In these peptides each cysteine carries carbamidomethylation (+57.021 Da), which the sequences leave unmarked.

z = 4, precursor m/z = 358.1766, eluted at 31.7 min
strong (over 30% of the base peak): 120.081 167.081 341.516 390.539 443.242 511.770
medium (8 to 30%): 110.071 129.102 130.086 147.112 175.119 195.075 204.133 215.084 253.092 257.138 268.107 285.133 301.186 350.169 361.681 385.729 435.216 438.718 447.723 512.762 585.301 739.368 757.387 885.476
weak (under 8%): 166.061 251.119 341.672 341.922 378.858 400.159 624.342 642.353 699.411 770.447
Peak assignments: H immonium = 110.071 | F immonium = 120.081 | y1-H2O = 129.102 | y1-NH3 = 130.086 | y1 = 147.112 | y2 = 204.133 | int(HD) = 253.092 | int(FH-CO) = 257.138 | int(FH) = 285.133 | y3 = 301.186 | y9+++ = 341.516 | y7++ = 385.729 | y10+++ = 390.539 | int(FHD) = 400.159 | y8++ = 443.242 | y9++ = 511.770 | y10++ = 585.301 | y6 = 699.411 | y7 = 770.447 | y8 = 885.476
Putative peptide: Q[Deamidated]MFHDALREPGK
Conf.: 98%
Modifications: deamidation on Q1
Error: -3.3 ppm
Matched intensity: 60%
Cleavages seen: 8 of 11
Protein match: Interferon regulatory factor 2-binding protein 1 (IRF2BP1, Q8IU81)
Precursor neutral mass: 1428.677 Da

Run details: The biological material was derived from Homo sapiens. Protease used: trypsin. MS2 fragmentation method: HCD.